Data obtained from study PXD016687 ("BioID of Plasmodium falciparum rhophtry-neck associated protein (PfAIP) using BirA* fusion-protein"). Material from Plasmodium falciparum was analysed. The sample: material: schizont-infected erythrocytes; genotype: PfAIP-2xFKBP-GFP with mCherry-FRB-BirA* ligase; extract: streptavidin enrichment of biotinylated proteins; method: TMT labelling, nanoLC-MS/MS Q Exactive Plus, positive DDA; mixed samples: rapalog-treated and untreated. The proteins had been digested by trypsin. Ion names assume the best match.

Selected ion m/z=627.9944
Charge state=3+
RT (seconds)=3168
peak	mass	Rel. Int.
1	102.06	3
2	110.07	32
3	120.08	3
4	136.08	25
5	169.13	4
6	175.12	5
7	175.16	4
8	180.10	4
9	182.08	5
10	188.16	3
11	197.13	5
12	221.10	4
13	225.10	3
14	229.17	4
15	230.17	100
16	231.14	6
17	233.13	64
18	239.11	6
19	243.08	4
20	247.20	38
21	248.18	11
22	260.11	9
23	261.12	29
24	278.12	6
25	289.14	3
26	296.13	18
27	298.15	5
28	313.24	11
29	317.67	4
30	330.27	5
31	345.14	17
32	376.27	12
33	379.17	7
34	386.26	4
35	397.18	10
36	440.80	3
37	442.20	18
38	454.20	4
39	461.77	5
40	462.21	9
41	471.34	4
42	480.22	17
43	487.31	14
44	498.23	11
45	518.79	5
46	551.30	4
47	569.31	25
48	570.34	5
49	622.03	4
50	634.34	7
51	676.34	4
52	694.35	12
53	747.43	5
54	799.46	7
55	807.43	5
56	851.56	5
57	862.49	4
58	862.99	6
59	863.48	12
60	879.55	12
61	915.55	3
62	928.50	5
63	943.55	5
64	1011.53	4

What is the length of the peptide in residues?
Length: 14 residues.

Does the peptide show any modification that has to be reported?
Yes, as follows: oxidation on M9 and a TMT 6/10/11-plex tag on K11.

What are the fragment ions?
{"y1 +Y": 182.08, "y2 +Y": 345.14, "y3 +P": 442.20, "y4 +K[TMT6plex]": 799.46, "y5 +E": 928.50, "b3 +ASH": 296.13, "b4 +T": 397.18, "b5 +T": 498.23, "b6^2 +P": 298.15, "b7 +V": 694.35, "b8 +L": 807.43, "y6-64": 1011.53, "b3-18": 278.12, "b4-18": 379.17, "b5-18": 480.22, "b6-18^2": 289.14, "b7-18": 676.34, "internal M[Oxidation]EK[TMT6plex]": 634.34, "internal LM[Oxidation]EK[TMT6plex]": 747.43, "internal PVLM[Oxidation]EK[TMT6plex]": 943.55, "imm E": 102.06, "imm H": 110.07, "imm Y": 136.08, "cleaved tag": 230.17}

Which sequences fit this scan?
ASHTTPVLM[Oxidation]EK[TMT6plex]PYY (confident, 99%)

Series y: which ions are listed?
y1, y2, y3, y4 and y5.

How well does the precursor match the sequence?
Theoretical m/z = 627.9921, thus error = +3.6 ppm.